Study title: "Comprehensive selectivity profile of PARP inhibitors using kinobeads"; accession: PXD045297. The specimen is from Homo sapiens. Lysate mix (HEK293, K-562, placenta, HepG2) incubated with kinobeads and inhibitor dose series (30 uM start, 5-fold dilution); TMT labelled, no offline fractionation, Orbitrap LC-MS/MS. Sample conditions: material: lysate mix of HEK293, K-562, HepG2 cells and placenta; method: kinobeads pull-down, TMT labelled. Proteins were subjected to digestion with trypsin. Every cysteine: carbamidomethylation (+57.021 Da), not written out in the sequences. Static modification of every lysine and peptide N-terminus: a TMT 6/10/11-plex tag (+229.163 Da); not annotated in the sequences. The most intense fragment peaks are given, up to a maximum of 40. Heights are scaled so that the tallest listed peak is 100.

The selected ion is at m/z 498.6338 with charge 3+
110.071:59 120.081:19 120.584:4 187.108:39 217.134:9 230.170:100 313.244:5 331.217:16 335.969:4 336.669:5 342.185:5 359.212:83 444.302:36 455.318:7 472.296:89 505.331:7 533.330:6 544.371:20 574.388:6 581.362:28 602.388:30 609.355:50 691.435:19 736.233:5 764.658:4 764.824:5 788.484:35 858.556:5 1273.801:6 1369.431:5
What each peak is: y2 +PA at 187.108; y3 +K at 544.371; y4 +F at 691.435; y5 +P at 788.484; b1 +E at 359.212; b2 +I at 472.296; b3 +H at 609.355; a1 at 331.217; a2 at 444.302; a3 at 581.362; int. KP at 455.318; int. FK at 505.331; int. PFK at 602.388; immonium H at 110.071; immonium F at 120.081; intact tag at 230.170
Best match: EIHPPFKPA
Estimated probability: 0.99
Molecular formula: C66[13C]8H114N14[15N]2O16; Monoisotopic mass: 1492.8808 Da; Precursor error: -0.8 ppm; Intensity explained: 90%; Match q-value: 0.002; From protein: Ribosomal protein S6 kinase alpha-3 (RPS6KA3, P51812); Location: 339-347; Protein's organism: Homo sapiens; Stretches of unproven order: P8-A9